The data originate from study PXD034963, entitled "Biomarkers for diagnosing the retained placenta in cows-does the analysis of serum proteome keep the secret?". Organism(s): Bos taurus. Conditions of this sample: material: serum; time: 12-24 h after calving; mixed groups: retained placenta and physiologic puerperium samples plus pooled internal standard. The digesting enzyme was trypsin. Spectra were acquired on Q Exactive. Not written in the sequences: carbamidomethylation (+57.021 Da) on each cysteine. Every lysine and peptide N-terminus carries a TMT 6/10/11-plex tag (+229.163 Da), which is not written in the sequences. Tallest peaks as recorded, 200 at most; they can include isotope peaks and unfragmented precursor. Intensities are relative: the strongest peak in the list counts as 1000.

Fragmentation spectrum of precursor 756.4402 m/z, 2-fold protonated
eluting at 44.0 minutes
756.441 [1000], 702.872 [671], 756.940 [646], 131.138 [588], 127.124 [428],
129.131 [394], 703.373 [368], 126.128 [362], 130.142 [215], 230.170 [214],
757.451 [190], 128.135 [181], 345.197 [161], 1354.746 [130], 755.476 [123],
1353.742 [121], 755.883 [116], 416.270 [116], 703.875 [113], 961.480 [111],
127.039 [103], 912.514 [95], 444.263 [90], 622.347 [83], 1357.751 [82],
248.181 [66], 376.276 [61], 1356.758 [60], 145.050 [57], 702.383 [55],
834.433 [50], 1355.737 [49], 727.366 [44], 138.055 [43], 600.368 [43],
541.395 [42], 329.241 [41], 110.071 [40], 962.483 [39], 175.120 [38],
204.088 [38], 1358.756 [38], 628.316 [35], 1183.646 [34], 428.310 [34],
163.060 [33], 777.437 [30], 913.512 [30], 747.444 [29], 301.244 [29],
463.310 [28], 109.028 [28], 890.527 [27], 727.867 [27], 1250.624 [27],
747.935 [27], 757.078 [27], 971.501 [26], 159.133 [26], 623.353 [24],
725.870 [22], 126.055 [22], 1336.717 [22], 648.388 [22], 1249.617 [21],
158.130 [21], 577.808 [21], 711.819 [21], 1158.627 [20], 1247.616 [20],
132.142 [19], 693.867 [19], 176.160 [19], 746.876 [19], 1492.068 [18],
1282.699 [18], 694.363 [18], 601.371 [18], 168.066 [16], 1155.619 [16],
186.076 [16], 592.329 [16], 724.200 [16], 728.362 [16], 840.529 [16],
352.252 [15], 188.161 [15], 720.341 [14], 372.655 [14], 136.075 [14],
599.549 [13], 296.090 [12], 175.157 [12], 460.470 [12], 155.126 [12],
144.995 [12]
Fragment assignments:
- 756.441: p(2+)
- 756.940: p(2+) 13C
- 131.138: tag reporter
- 127.124: tag reporter
- 129.131: tag reporter
- 126.128: tag reporter
- 130.142: tag reporter
- 230.170: cleaved tag
- 128.135: tag reporter
- 912.514: b6
- 376.276: y1
- 834.433: y5
- 600.368: y3
- 541.395: b3
- 329.241: b1
- 110.071: H immonium
- 1183.646: y8
- 428.310: b2
- 913.512: b6 13C
- 747.444: p-18(2+)
- 301.244: a1
- 463.310: y2
- 747.935: p-17(2+)
- 971.501: y6
- 132.142: tag reporter 13C
- 601.371: y3 13C
- 592.329: y8(2+)
Peptide matches:
1) VVLHPDHSK, carrying a sodium ion in place of a proton (+21.982 Da) at an undetermined site - 90%
Species: Bos taurus
Observed mass: 1510.866 Da